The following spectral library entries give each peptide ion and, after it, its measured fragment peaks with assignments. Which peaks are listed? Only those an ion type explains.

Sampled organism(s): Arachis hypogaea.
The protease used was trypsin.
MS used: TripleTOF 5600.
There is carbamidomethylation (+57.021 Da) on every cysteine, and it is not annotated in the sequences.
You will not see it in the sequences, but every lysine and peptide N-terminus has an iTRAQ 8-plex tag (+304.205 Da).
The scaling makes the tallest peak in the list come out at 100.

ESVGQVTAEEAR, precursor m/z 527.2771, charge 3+
805.450(39.9%) [b5]; 777.447(11.0%) [a5]; 775.398(36.9%) [y7]; 677.378(30.2%) [b4]; 676.328(79.1%) [y6]; 658.309(14.8%) [y6-H2O]; 620.362(33.2%) [b3]; 592.370(12.0%) [a3]
575.285(36.2%) [y5]; 521.280(100.0%) [b2]; 503.267(20.9%) [b2-H2O]; 493.285(20.0%) [a2]; 486.239(12.5%) [y4-H2O]; 434.252(86.0%) [b1]; 375.202(21.2%) [y3]; 305.213(14.0%) [cleaved tag]
246.154(54.6%) [y2]; 229.129(20.2%) [y2-NH3]; 186.086(22.9%) [int(GQ)]; 175.118(48.7%) [y1]; 173.091(22.0%) [int(TA)]; 145.096(26.2%) [int(TA-CO)]
Confidence: near certain, 99%